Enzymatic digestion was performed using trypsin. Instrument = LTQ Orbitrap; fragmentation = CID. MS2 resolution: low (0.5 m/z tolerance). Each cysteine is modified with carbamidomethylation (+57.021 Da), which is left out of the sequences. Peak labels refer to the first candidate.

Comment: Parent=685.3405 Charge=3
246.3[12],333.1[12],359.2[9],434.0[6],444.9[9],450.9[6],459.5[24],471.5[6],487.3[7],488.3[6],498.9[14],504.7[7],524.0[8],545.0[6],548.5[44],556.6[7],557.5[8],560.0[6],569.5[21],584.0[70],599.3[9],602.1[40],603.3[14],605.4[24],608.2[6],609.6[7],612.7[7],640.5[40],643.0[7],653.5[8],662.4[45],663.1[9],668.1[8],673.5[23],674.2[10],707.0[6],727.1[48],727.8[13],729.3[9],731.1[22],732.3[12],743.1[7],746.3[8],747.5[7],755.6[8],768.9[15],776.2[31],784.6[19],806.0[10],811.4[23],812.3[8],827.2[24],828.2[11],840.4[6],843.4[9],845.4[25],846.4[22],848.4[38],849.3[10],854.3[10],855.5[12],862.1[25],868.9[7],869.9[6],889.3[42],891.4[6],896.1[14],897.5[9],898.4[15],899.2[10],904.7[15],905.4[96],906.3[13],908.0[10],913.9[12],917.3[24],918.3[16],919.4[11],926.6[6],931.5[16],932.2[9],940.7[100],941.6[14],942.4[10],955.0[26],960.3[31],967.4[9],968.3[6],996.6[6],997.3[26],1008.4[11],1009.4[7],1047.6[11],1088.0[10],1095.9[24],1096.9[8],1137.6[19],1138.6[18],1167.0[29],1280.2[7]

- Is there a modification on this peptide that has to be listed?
  The answer is no.

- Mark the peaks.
  246.3 y_2, 359.2 y_3, 487.3 y_4, 504.7 b_8^2, 524.0 y_8^2, 569.5 b_9^2, 602.1 y_5, 605.4 y_9^2, 662.4 b_10^2, 727.1 b_11^2, 729.3 b_6-17, 731.1 y_6, 732.3 y_6 M+1, 746.3 b_6, 784.6 b_12^2, 845.4 b_7, 848.4 b_13^2, 905.4 b_14^2, 913.9 y_14^2, 917.3 y_7, 918.3 y_7 M+1, 940.7 b_15^2, 1008.4 b_8, 1009.4 b_8 M+1, 1137.6 b_9

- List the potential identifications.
  1. EVFRDVVYEWEDQIAR [0.99]

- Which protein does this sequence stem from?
  Glycosyl transferase family 1 (C8U37_10243, A0A2T5IQ76), residues 16 to 31.

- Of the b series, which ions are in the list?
  b6, b7, b8, b9, b10, b11, b12, b13, b14 and b15.

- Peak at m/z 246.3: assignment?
  The annotation at m/z 246.3 is y_2, which stands for the last 2 residues (AR), charge 1+.

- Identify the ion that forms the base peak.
  What appears at m/z 940.7 is b_15^2, namely the first 15 residues (EVFRDVVYEWEDQIA), charge 2+.